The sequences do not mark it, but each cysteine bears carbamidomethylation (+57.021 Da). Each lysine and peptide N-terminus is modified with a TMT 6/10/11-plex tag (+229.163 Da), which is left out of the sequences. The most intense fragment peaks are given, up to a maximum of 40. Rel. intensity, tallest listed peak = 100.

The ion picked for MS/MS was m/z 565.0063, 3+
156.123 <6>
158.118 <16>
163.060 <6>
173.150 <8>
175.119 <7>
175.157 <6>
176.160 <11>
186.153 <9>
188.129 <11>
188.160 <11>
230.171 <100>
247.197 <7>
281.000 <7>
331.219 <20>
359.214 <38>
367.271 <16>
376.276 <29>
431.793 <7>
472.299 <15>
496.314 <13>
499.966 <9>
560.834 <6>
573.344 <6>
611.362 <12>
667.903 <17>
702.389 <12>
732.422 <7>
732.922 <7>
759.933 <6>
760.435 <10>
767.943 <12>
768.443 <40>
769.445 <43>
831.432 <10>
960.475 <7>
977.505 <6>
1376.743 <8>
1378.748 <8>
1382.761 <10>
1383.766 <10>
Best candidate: ELTEEEKK
Reliability: 99%
Mods: only the fixed ones
Calculated mass: 1691.9914 Da
Precursor error: +3.3 ppm
Intensity explained: 52%
Protein match: Titin (Ttn, A2ASS6)
Taxon: Mus musculus
Measured neutral mass: 1691.997 Da
Peak assignments: 230.171 (tag ion), 331.219 (a1), 359.214 (b1), 367.271 (y2++), 376.276 (y1), 431.793 (y3++), 472.299 (b2), 496.314 (y4++), 560.834 (y5++), 573.344 (b3), 611.362 (y6++), 667.903 (y7++), 702.389 (b4), 831.432 (b5), 960.475 (b6)

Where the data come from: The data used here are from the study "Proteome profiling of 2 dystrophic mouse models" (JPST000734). Organism of origin: Mus musculus. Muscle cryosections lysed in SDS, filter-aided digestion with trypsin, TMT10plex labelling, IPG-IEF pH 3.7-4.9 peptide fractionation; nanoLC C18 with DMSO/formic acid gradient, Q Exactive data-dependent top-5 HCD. The sample: strain: C57BL/6 background; material: tibialis anterior muscle; health: mixed: healthy and Duchenne muscular dystrophy models; time: 80 weeks of age; multiplexed genotypes: wild type, mdx, mdx52 (3 mice each); fraction: IEF fraction 67. Digestion protease: trypsin. The fragmentation method was HCD, and the measurements were made on Q Exactive.